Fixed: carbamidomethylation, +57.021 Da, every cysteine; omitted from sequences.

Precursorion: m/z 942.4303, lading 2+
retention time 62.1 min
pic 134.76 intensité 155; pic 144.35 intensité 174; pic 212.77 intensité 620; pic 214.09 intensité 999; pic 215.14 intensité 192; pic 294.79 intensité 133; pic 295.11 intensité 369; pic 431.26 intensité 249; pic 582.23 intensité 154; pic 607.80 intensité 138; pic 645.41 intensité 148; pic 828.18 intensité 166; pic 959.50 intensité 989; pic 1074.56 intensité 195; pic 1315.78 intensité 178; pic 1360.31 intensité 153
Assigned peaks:
431.26	y3
959.50	y8
295.11	b2
582.23	b5
Plausible peptides:
  FM[+15.9949]ADTDLDPGCTLNK[+42.0106]K (confidence 85%)
  other (confidence 15%)
Mods: oxidation on M2 and acetylation on K15 | Molecular formula: C79H126N20O29S2 | Calculated mass: 1882.8441 Da | Mass error: +1.0 ppm | Explained intensity: 35% | Stretches of unproven order: F1-M2, A3-T5, D6-D8, P9-L13, N14-K16

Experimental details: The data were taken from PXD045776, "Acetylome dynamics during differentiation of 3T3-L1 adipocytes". Material from Mus musculus was analysed. Recorded for this sample: strain: 3T3-L1; material: differentiating adipocyte cells; extract: acetyl-lysine peptide immunoaffinity enrichment. Cleavage enzyme: trypsin. MS instrument: Q Exactive HF.